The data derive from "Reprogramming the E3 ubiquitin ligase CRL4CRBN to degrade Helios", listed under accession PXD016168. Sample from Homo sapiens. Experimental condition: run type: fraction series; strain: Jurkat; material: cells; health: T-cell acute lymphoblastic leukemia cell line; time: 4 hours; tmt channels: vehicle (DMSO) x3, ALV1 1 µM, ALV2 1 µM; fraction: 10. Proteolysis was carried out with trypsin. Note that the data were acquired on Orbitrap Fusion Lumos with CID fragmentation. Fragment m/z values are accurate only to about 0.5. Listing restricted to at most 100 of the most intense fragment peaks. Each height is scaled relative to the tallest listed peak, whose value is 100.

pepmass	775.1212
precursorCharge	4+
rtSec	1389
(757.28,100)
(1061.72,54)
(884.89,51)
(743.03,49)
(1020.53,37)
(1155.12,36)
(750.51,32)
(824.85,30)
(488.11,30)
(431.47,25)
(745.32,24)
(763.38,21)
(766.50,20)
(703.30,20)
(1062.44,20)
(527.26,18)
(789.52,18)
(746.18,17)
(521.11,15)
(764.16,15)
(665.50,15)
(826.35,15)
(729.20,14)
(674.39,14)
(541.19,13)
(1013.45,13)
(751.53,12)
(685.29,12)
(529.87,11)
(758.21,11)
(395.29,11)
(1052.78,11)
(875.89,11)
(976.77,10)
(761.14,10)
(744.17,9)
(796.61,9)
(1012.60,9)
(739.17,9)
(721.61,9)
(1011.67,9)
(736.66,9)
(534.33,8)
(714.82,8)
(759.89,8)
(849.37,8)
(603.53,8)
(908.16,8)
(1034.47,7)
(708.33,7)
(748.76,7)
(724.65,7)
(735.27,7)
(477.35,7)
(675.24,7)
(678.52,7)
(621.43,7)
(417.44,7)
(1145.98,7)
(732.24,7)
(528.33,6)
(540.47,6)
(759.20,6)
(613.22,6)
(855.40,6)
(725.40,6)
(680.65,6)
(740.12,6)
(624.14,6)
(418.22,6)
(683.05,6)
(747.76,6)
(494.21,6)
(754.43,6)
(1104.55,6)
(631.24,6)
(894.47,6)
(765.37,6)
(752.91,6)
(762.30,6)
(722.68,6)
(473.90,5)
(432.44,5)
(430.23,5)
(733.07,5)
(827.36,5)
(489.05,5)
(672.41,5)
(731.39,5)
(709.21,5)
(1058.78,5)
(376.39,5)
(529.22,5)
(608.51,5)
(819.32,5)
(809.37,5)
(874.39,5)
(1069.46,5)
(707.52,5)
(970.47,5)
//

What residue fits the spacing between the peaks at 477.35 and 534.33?
Peak-to-peak difference 56.98; matches glycine (G), residue mass 57.02.

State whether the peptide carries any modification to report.
Yes, this peptide has a TMT 6/10/11-plex tag on the N-terminus, carbamidomethylation on C12 and a TMT 6/10/11-plex tag on K27.

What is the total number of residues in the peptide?
It contains 27 residues.

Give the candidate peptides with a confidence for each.
[TMT6plex]-SSSSASQSNHSC[Carbamidomethyl]TSMPSSPATPASGTK[TMT6plex]
Probability: 99%

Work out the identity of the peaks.
395.29 y6 2+; 477.35 y2; 529.87 y9 2+; 534.33 y3; 665.50 y12 2+; 674.39 y5-H2O; 675.24 y5-H2O 13C; 789.52 y6; 824.85 y15 2+; 875.89 b15-H2O 2+; 884.89 b15 2+; 976.77 b17 2+; 1011.67 b18-H2O 2+; 1020.53 b18 2+; 1155.12 b21 2+

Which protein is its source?
Microtubule-actin cross-linking factor 1, isoforms 6/7 (MACF1, O94854), residues 3361 to 3387.

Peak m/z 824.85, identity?
m/z 824.85 is y15 2+: the last 15 residues (TSMPSSPATPASGTK), charge 2+.

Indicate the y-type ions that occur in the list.
y2, y3, y6, y9, y12 and y15.

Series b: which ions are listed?
b15, b17, b18 and b21.